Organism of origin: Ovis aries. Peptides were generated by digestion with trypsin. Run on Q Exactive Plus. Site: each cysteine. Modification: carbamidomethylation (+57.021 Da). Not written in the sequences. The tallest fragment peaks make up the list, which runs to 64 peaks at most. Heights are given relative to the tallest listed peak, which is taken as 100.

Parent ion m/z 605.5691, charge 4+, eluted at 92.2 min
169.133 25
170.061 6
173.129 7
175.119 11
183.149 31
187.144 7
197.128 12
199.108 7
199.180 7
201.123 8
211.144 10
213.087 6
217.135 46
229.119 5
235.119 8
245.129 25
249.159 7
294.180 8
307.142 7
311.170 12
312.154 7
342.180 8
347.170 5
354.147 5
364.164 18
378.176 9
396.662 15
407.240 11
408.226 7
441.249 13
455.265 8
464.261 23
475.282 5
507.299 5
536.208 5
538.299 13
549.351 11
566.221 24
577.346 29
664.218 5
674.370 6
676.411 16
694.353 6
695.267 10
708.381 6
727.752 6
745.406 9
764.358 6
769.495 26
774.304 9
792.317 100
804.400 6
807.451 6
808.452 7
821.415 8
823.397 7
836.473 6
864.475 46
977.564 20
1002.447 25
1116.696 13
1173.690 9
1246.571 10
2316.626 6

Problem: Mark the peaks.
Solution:
y2 +CK 307.142
y3 +G 364.164
y5 +SD 566.221
y6 +E 695.267
y7 +P 792.317
y7^2 396.662
y9 +PI 1002.447
y11 +PF 1246.571
b4 407.240
b5 +G 464.261
b6 +I 577.346
b7 +V 676.411
b8 +M 807.451
b9 +G 864.475
b10 +I 977.564
b12 +PV 1173.690
y7-H2O 774.304
a6 549.351
int PV-CO 169.133
int IP-CO 183.149
int PV 197.128
int IP 211.144
int PF-CO 217.135
int PF 245.129
int PVP 294.180
int PFP 342.180
int PVPF 441.249
int PFPI 455.265
int PVPFP 538.299

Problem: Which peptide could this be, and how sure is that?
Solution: AVVHGIVMGIPVPFPIPESDGCK
Probability: 0.99

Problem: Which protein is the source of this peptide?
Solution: NPC intracellular cholesterol transporter 2 (NPC2, A0AC11EG93), residues 105 to 127 (shared; other genes: 1).